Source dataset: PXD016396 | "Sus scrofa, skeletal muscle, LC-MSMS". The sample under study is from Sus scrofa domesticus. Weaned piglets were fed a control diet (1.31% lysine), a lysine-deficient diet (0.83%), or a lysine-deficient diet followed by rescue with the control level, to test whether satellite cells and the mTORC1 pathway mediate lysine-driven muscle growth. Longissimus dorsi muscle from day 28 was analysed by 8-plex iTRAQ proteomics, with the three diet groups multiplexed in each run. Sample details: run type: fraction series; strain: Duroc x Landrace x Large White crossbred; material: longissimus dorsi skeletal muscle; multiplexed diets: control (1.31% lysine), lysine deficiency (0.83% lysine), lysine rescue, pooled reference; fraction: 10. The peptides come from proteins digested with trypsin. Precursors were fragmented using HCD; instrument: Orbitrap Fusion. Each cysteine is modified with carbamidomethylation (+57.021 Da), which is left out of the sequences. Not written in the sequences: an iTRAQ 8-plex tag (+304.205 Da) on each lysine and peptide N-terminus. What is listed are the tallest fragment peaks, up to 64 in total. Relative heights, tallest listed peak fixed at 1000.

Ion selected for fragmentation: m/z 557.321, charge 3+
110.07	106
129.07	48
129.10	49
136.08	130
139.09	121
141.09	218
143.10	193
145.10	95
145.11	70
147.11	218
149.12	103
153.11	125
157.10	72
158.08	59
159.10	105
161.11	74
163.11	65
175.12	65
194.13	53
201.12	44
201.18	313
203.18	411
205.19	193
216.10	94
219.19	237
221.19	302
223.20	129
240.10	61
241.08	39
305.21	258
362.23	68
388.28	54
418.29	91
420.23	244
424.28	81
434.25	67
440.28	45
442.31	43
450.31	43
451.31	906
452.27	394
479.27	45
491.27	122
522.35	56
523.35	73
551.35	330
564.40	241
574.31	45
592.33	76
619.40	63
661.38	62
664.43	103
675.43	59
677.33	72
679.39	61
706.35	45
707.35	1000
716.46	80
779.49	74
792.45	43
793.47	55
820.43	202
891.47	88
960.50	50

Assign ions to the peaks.
b1 (420.23), y1 (451.31), b2 (491.27), y2 (564.40), b3-H2O (574.31), b3 (592.33), y3-NH3 (675.43), b4 (707.35), y4 (779.49), b5 (820.43), b6 (891.47), b7-H2O (960.50)

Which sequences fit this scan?
N[Deamidated]ATDIASQIK
Confidence: very strong, 99%

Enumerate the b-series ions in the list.
b1, b2, b3, b4, b5 and b6.

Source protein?
Nebulin isoform 3 (A0A481BBQ7), residues 6012 to 6021 (not unique: other genes encoding it, 83).

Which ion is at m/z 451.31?
m/z 451.31 is identified as y1, representing the last residue (K), charge 1+.

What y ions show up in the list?
y1, y2 and y4.